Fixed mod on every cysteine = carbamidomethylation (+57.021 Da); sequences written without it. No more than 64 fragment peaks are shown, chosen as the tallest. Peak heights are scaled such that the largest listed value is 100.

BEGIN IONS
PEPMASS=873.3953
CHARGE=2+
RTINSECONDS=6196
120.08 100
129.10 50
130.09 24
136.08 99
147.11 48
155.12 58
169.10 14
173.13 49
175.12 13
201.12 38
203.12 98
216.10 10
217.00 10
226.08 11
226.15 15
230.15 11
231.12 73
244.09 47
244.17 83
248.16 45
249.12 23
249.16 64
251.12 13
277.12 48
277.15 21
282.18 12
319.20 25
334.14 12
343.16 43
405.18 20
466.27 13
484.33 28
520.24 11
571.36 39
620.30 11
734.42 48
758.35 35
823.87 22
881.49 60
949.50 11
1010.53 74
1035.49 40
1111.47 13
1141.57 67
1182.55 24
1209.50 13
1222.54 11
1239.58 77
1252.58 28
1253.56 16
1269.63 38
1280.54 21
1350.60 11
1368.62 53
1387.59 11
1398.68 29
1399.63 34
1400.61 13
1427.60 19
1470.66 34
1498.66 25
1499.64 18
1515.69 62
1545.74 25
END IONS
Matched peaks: no ion series assigned
ID: no peptide assigned
Observed mass: 1744.776 Da

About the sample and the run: The origin of the sample is Streptococcus mutans serotype C. Conditions of this sample: material: cytoplasmic membrane; medium: Terleckyj defined medium; genotype: srtA deletion. Proteins were proteolysed with trypsin. Instrument = Q Exactive HF.